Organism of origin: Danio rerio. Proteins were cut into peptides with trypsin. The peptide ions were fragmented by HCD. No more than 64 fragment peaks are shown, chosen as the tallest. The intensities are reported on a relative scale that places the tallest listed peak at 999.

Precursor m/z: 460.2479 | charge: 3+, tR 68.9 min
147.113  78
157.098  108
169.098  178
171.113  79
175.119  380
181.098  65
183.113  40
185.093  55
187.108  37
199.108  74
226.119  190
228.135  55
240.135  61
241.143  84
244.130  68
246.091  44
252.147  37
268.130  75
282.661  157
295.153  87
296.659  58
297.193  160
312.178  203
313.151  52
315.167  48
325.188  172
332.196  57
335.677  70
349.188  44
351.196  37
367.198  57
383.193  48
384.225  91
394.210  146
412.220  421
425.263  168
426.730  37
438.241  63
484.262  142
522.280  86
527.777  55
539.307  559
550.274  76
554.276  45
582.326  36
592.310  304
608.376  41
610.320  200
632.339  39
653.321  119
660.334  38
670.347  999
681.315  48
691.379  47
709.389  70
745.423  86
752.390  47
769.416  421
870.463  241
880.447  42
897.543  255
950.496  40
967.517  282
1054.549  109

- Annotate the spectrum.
  m/z 175.119: y1
m/z 312.178: y2
m/z 425.263: y3
m/z 539.307: y4
m/z 670.347: y5
m/z 335.677: y5++
m/z 769.416: y6
m/z 870.463: y7
m/z 967.517: y8
m/z 484.262: y8++
m/z 1054.549: y9
m/z 527.777: y9++
m/z 169.098: b2
m/z 226.119: b3
m/z 325.188: b4
m/z 412.220: b5
m/z 610.320: b7
m/z 709.389: b8
m/z 295.153: y2-NH3
m/z 522.280: y4-NH3
m/z 653.321: y5-NH3
m/z 752.390: y6-NH3
m/z 426.730: y7-H2O++
m/z 950.496: y8-NH3
m/z 632.339: y12-H2O++
m/z 394.210: b5-H2O
m/z 592.310: b7-H2O
m/z 691.379: b8-H2O
m/z 297.193: a4
m/z 384.225: a5
m/z 582.326: a7
m/z 157.098: internal-GV
m/z 171.113: internal-PT-CO
m/z 181.098: internal-PT-H2O
m/z 185.093: internal-SP
m/z 187.108: internal-VS
m/z 199.108: internal-PT
m/z 228.135: internal-NL
m/z 244.130: internal-GVS
m/z 246.091: internal-MN
m/z 315.167: internal-AGVS

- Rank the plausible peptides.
  * PAGVSPTVMNLHR, probability 0.99

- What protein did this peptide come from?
  Vitellogenin 6 precursor (vtg6, A0A8M1NG90), residues 133 to 145 (shared; other genes: 3).

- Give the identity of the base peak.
  m/z 670.347 is y5: the last 5 residues (MNLHR), charge 1+.

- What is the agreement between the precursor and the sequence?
  The expected m/z is 460.2468, making the error +2.3 ppm.